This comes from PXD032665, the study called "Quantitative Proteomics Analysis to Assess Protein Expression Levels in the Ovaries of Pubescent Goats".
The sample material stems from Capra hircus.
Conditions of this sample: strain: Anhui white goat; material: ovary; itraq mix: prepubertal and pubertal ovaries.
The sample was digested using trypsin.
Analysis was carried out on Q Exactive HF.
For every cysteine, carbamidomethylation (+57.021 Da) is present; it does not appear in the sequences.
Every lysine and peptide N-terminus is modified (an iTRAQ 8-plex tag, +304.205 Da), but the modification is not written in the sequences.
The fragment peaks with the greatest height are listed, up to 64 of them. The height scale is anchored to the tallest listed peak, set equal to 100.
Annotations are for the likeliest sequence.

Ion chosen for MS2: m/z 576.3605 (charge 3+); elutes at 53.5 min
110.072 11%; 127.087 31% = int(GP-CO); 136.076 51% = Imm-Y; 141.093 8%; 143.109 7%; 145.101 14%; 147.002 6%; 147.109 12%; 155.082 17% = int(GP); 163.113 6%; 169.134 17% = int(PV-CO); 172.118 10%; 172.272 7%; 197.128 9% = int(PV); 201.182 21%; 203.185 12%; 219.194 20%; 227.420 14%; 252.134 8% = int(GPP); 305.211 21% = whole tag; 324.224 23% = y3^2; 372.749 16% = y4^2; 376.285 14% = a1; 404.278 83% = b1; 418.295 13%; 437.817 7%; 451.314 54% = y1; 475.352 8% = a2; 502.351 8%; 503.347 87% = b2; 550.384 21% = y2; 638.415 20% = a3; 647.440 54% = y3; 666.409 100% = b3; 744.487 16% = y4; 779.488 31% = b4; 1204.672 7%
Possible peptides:
#1 VVYIFGPPVK (prob. 99%)
Theoretical neutral mass: 1726.0643 Da
Precursor mass error: -2.7 ppm
Residues whose order the peaks leave open: F5-G6